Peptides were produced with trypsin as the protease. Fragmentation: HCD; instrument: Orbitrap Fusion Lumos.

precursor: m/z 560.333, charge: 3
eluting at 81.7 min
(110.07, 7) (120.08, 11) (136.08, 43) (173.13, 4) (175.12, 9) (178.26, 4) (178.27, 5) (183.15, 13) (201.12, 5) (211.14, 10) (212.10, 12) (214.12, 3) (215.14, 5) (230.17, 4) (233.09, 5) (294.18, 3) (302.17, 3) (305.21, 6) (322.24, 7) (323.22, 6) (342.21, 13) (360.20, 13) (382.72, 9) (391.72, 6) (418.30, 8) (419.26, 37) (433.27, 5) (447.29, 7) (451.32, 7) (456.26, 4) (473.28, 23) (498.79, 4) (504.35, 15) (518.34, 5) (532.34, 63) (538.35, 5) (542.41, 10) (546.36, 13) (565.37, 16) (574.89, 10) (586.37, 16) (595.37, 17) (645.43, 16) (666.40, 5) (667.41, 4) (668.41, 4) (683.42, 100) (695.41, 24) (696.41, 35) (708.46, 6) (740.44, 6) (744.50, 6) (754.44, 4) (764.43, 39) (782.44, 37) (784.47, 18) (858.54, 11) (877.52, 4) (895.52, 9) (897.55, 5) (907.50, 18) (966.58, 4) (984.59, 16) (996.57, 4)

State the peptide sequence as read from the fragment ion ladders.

Precursor at m/z 560.333 and 3+, hence neutral mass 1677.977 Da.

We read the y series from the C-terminus, starting from water plus a proton (19.018):
y1 175.12: +156.10 = R
y3 360.20: +185.08 = possibly A + N, or G + Q
y4 473.28: +113.08 = L/I
y5 586.37: +113.09 = L/I
y6 683.42: +97.05 = P
y7 784.47: +101.05 = T
y8 897.55: +113.08 = L/I
y9 984.59: +87.04 = S
Intact peptide (MH+) less the final y ion: 694.39 = unidentified residues

Reading the b ions from the N-terminus, with a proton (1.007) as the start:
b1 419.26: +418.25 = N with the terminal +304.21
b2 532.34: +113.08 = L/I
b3 695.41: +163.07 = Y
b4 782.44: +87.03 = S
b5 895.52: +113.08 = L/I
b6 996.57: +101.05 = T

These singly charged ions give only part of the sequence: [TMTpro]-NLYSLTPLL{185.08}R. Mass does not tell L from I, so L stands for either.

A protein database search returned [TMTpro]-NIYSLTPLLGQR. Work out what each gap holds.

185.08 = GQ (calculated 185.080)
Total: 1677.974 Da calculated, 1677.977 Da from the precursor.

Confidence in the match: confident, 99%
Explained peaks: imm Y 136.08 | internal SL-CO 173.13 | y(1) 175.12 | internal PL-CO 183.15 | internal SL 201.12 | internal PL 211.14 | internal LT 215.14 | internal SLT 302.17 | intact tag 305.21 | y(6)(2+) 342.21 | y(3) 360.20 | b(1) 419.26 | y(4)-NH3 456.26 | y(4) 473.28 | a(2) 504.35 | b(2) 532.34 | y(5) 586.37 | y(6)-NH3 666.40 | a(3) 667.41 | y(6) 683.42 | b(3) 695.41 | a(4) 754.44 | b(4)-H2O 764.43 | b(4) 782.44 | y(7) 784.47 | b(5) 895.52 | y(8) 897.55 | y(9)-H2O 966.58 | y(9) 984.59 | b(6) 996.57